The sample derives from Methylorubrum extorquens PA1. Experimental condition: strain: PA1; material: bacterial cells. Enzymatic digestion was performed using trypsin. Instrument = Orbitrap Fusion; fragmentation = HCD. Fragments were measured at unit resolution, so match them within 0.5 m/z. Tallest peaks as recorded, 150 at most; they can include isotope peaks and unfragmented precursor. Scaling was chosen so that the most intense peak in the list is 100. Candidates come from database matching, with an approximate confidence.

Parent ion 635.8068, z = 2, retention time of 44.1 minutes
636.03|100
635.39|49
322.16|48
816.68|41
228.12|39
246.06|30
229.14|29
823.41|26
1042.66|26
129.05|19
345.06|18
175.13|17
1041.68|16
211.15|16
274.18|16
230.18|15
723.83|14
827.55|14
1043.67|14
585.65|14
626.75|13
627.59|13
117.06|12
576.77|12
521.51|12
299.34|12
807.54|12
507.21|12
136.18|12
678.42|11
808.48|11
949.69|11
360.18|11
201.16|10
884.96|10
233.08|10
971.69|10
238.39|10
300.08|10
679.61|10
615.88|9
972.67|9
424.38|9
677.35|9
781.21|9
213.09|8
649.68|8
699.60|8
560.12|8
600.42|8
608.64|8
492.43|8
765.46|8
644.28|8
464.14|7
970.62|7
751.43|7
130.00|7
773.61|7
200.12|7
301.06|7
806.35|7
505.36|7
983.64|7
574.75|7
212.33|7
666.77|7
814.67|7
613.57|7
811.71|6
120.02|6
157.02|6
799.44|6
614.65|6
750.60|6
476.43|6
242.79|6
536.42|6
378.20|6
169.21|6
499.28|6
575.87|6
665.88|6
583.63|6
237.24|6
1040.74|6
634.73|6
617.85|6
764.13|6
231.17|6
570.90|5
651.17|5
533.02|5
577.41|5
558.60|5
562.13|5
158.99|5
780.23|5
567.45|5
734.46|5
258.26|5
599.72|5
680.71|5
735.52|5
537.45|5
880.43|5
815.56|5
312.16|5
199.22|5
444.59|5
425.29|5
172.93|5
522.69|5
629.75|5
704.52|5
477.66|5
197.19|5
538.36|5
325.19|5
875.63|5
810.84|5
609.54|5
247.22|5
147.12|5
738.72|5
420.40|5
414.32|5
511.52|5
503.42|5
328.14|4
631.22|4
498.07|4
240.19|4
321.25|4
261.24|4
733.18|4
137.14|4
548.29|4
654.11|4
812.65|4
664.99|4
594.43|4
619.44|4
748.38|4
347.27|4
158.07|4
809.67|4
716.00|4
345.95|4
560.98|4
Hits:
  DNDVKYVDFR (confidence 99%)
PTMs: none | Backbone bonds with an ion: 6 of 9 | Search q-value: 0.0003 | Organism: Methylorubrum extorquens | Neutral mass: 1269.599 Da | Residues whose order the peaks leave open: D1-N2, K5-Y6, V7-D8
Peak identities: 120.02 -> immonium F, 136.18 -> immonium Y, 175.13 -> y1, 213.09 -> b2-NH3, 322.16 -> y2, 328.14 -> b3-NH3, 345.06 -> b3, 536.42 -> y4, 827.55 -> y6, 1041.68 -> y8